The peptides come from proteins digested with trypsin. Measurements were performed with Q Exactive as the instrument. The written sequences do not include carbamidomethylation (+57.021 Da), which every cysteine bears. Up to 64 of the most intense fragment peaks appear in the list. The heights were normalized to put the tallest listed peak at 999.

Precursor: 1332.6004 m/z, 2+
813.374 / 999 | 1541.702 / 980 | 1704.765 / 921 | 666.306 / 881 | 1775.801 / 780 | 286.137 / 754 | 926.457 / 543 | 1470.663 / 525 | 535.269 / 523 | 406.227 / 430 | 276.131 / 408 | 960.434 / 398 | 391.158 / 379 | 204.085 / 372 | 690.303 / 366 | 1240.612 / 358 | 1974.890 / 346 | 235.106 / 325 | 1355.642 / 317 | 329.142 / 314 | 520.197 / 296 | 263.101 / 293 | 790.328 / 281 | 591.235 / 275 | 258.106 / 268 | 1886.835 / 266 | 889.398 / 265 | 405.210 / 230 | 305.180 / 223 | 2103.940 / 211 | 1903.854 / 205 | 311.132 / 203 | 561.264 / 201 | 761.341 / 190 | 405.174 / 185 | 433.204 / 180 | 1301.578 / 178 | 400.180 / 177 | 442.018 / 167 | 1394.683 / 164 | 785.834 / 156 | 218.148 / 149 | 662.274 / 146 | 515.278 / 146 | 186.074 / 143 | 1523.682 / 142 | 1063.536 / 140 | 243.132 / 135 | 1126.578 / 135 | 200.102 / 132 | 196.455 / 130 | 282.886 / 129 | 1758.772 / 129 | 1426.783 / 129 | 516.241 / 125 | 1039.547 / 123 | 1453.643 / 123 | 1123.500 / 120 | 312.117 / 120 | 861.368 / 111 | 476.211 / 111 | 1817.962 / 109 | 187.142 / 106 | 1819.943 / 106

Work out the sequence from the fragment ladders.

At charge 2+, a precursor m/z of 1332.6004 gives a neutral mass of 2663.186 Da.

y fragments, read from the C-terminus, starting with one water and one proton (19.018):
y2 218.148: +199.130 = possibly A + K
y3 305.180: +87.032 = S
y4 406.227: +101.047 = T
y5 535.269: +129.042 = E
y6 666.306: +131.037 = M
y7 813.374: +147.068 = F
y8 926.457: +113.083 = L/I
y9 1039.547: +113.090 = L/I
y10 1126.578: +87.031 = S
y11 1240.612: +114.034 = N
y12 1355.642: +115.030 = D
y13 1470.663: +115.021 = D
y14 1541.702: +71.039 = A
y15 1704.765: +163.063 = Y
y16 1775.801: +71.036 = A
y17 1903.854: +128.053 = Q
y18 1974.890: +71.036 = A
y19 2103.940: +129.050 = E
Difference between MH+ and the last y ion: 560.25 = an unresolved gap

b series (read from the N-terminus; start 1.007, a proton):
b(n) 286.137: +285.130 = possibly E + R, or V + W
b(n) 433.204: +147.067 = F
b(n) 561.264: +128.060 = Q
b(n) 690.303: +129.039 = E
b(n) 761.341: +71.038 = A
b(n) 889.398: +128.057 = Q
b(n) 960.434: +71.036 = A
b(n) 1123.500: +163.066 = Y

These singly charged ions give only part of the sequence: [285.130 Da]FQEAQAYADDNSLLFMETS[199.130 Da]. Mass does not tell L from I, so L stands for either.

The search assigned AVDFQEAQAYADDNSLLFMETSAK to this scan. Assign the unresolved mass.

The gap of 285.130 is AVD, calculated 285.132.
The gap of 199.130 is AK, calculated 199.132.
Whole peptide: calculated 2663.206 Da, measured 2663.186.

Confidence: 90%
Labelled peaks:
  813.374 y7
  1541.702 y14
  1704.765 y15
  666.306 y6
  1775.801 y16
  286.137 b3
  926.457 y8
  1470.663 y13
  535.269 y5
  406.227 y4
  276.131 int FQ
  960.434 b9
  391.158 int DFQ
  690.303 b6
  1240.612 y11
  1974.890 y18
  235.106 int AY
  1355.642 y12
  329.142 int QEA
  520.197 int DFQE
  263.101 int DF
  258.106 int QE
  1886.835 y17-NH3
  889.398 b8
  405.210 a4
  305.180 y3
  2103.940 y19
  1903.854 y17
  311.132 int QEA-H2O
  561.264 b5
  761.341 b7
  405.174 int FQE
  433.204 b4
  400.180 int EAQA
  218.148 y2
  1523.682 y14-H2O
  1126.578 y10
  200.102 int AQ
  1758.772 y16-NH3
  1039.547 y9
  1453.643 y13-NH3
  1123.500 b10
  476.211 int FQEA